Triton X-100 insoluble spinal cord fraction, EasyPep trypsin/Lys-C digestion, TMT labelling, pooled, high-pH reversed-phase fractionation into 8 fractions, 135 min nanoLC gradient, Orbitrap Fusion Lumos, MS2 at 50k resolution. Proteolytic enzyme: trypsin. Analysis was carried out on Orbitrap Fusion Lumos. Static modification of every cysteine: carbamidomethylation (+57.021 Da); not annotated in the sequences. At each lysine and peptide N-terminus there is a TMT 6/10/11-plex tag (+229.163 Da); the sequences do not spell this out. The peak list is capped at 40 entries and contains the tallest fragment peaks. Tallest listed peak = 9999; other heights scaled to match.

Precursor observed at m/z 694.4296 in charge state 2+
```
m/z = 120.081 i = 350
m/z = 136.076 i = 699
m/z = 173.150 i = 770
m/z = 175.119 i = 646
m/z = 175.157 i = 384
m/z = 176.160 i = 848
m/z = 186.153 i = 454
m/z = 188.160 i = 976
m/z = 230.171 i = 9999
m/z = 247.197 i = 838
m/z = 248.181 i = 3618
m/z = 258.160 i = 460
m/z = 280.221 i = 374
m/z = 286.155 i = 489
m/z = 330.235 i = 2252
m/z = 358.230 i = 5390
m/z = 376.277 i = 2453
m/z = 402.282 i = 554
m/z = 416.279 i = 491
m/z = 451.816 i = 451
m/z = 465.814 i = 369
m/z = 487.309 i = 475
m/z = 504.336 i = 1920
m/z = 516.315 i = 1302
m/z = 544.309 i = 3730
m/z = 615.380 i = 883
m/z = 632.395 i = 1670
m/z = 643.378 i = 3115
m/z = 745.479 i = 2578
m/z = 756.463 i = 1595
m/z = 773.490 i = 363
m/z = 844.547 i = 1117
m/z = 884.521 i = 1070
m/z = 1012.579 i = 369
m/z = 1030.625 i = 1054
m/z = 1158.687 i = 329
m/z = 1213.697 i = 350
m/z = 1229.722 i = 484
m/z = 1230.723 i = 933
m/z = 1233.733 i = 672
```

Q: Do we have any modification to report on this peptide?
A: Nope.

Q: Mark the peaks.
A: 230.171 = whole tag, 258.160 = int WV-CO, 286.155 = int WV, 330.235 = a1, 358.230 = b1, 376.277 = y1, 487.309 = y2-NH3, 504.336 = y2, 516.315 = a2, 544.309 = b2, 615.380 = a3, 632.395 = y3, 643.378 = b3, 745.479 = y4, 756.463 = b4, 844.547 = y5, 884.521 = b5, 1012.579 = b6, 1030.625 = y6

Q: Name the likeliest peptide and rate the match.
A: QWVLQQK [0.99]

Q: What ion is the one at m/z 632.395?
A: m/z 632.395 is identified as y3, representing the last 3 residues (QQK), charge 1+.

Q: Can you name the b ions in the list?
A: b1, b2, b3, b4, b5 and b6.

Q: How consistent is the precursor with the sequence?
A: Since the calculated m/z is 694.4267, the error works out to +4.1 ppm.